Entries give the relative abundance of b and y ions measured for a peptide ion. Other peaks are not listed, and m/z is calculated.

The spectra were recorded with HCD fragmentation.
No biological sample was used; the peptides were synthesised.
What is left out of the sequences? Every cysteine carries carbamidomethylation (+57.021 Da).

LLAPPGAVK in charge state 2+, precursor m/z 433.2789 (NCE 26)
147.113 <191> "y1", 227.175 <706> "b2", 284.676 <182> "y6++", 298.213 <151> "b3", 320.195 <83> "y7++",
471.293 <125> "y5", 568.345 <990> "y6", 639.382 <999> "y7", 752.466 <149> "y8"

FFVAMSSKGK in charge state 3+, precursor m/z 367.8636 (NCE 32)
147.113 <180> "y1", 204.134 <337> "y2", 253.650 <23> "y5++", 295.144 <334> "b2", 319.171 <96> "y6++",
332.229 <285> "y3", 354.689 <41> "y7++", 394.213 <99> "b3", 404.223 <26> "y8++", 419.261 <323> "y4",
506.293 <999> "y5", 637.334 <699> "y6", 708.371 <945> "y7", 807.439 <76> "y8"

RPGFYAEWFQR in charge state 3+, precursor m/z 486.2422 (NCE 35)
175.119 <504> "y1", 303.178 <327> "y2", 311.183 <86> "b3", 346.679 <93> "b6++", 383.188 <39> "y5++",
411.201 <53> "b7++", 450.246 <999> "y3", 458.251 <741> "b4", 621.314 <707> "b5", 636.325 <897> "y4",
692.352 <490> "b6", 765.368 <398> "y5", 821.394 <499> "b7", 836.405 <146> "y6", 1007.473 <40> "b8"

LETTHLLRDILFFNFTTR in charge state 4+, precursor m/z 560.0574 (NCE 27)
175.119 <51> "y1", 243.134 <93> "b2", 262.645 <70> "y4++", 276.167 <192> "y2", 291.648 <14> "b5++",
319.666 <49> "y5++", 360.533 <14> "b9+++", 377.214 <527> "y3", 393.201 <35> "y6++", 398.228 <13> "b10+++",
435.922 <25> "b11+++", 524.283 <488> "y4", 540.296 <189> "b9++", 596.838 <493> "b10++", 598.333 <14> "y14+++",
638.326 <494> "y5", 653.380 <999> "b11++", 654.688 <27> "b16+++", 665.699 <69> "y16+++", 695.372 <20> "b6",
708.713 <66> "y17+++", 726.914 <936> "b12++", 785.394 <96> "y6", 800.448 <209> "b13++", 857.470 <245> "b14++",
1079.584 <17> "b9", 1192.668 <36> "b10", 1305.753 <48> "b11", 1452.821 <17> "b12"

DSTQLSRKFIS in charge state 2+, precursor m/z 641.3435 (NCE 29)
106.050 <28> "y1", 203.066 <139> "b2", 219.134 <124> "y2", 304.114 <34> "b3", 366.202 <32> "y3",
394.698 <7> "b7++", 425.761 <23> "y7++", 432.173 <159> "b4", 458.746 <43> "b8++", 489.790 <122> "y8++",
494.297 <56> "y4", 532.280 <999> "b9++", 540.314 <342> "y9++", 545.257 <95> "b5", 583.830 <407> "y10++",
588.822 <873> "b10++", 650.398 <83> "y5", 737.430 <398> "y6", 788.390 <93> "b7", 850.515 <380> "y7",
916.485 <247> "b8", 978.573 <170> "y8", 1063.553 <136> "b9", 1079.621 <44> "y9", 1176.637 <11> "b10"

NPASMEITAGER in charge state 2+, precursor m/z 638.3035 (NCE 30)
175.119 <129> "y1", 212.103 <423> "b2", 283.140 <200> "b3", 304.162 <17> "y2", 361.183 <102> "y3",
370.172 <133> "b4", 432.220 <133> "y4", 501.213 <11> "b5", 533.268 <442> "y5", 581.282 <387> "y11++",
630.255 <66> "b6", 646.352 <417> "y6", 775.394 <529> "y7", 906.435 <428> "y8", 993.467 <999> "y9",
1064.504 <333> "y10", 1161.557 <13> "y11"

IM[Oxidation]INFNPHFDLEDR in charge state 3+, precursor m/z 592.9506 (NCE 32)
175.119 <297> "y1", 261.127 <563> "b2", 290.146 <252> "y2", 374.211 <46> "b3", 419.188 <50> "y3",
466.217 <310> "y7++", 514.743 <586> "y8++", 532.273 <291> "y4", 571.765 <132> "y9++", 645.299 <158> "y10++",
647.299 <309> "y5", 702.321 <360> "y11++", 749.365 <17> "b6", 758.863 <559> "y12++", 794.368 <678> "y6",
832.380 <159> "y13++", 931.427 <206> "y7", 1028.480 <999> "y8", 1142.522 <192> "y9", 1289.591 <89> "y10",
1403.634 <59> "y11"